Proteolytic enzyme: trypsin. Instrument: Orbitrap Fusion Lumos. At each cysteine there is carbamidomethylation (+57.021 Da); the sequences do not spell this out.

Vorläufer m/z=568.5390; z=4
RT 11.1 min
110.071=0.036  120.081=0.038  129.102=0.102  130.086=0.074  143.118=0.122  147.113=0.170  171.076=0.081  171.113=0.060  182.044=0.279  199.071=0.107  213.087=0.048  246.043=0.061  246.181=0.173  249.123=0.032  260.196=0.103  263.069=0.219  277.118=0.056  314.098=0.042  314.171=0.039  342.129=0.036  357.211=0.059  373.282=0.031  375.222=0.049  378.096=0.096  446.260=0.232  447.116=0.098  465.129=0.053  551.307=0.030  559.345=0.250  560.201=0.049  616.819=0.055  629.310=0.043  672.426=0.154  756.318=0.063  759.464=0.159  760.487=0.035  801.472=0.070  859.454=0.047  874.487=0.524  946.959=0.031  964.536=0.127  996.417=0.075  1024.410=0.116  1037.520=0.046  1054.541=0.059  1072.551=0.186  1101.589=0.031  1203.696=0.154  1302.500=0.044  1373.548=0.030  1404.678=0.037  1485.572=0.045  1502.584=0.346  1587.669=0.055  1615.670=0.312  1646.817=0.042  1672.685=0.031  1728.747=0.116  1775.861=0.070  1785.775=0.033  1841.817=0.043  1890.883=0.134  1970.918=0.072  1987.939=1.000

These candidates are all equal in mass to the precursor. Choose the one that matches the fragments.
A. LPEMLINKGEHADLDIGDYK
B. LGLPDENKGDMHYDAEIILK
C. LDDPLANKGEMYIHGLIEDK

The answer is B, LGLPDENKGDMHYDAEIILK. Compare the matched b and y ions: 1 for A, 14 for B and 3 for C.

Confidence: 99%
Matched peaks:
147.113	y1
260.196	y2
373.282	y3
801.472	y7
964.536	y8
1101.589	y9
616.819	y10(2+)
1404.678	y12
1646.817	y14
1775.861	y15
1890.883	y16
1987.939	y17
171.113	b2
1785.775	b16
129.102	y1-H2O
130.086	y1-NH3
1970.918	y17-NH3
143.118	a2
314.171	AEI internal
342.129	PDE internal
110.071	imm H